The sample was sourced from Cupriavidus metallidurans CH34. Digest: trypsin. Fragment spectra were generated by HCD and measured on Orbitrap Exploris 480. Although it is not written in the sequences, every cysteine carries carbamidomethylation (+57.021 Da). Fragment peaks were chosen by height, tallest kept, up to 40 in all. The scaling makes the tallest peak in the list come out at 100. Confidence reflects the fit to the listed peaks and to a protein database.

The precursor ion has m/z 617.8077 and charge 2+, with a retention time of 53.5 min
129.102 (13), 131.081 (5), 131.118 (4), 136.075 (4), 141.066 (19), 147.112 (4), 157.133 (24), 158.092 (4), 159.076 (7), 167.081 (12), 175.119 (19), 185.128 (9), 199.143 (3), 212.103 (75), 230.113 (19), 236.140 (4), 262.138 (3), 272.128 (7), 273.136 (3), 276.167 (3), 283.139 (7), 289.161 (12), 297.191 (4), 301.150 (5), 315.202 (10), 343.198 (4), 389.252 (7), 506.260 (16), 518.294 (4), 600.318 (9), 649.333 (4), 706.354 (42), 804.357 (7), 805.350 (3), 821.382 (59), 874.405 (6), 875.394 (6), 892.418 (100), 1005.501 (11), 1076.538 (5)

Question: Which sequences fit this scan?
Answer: GTAIAN[+0.9840]GMELTR [0.99]

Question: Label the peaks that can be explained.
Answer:
mz,ion
175.119,y1
276.167,y2
389.252,y3
518.294,y4
649.333,y5
706.354,y6
821.382,y7
892.418,y8
1005.501,y9
1076.538,y10
159.076,b2
230.113,b3
343.198,b4
158.092,y1-NH3
804.357,y7-NH3
874.405,y8-H2O
875.394,y8-NH3
141.066,b2-H2O
212.103,b3-H2O
131.081,a2
315.202,a4
157.133,int AI-CO
185.128,int AI

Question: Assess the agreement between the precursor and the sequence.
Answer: -1.2 ppm, based on a calculated m/z of 617.8084.

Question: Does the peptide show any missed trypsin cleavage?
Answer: The peptide contains none.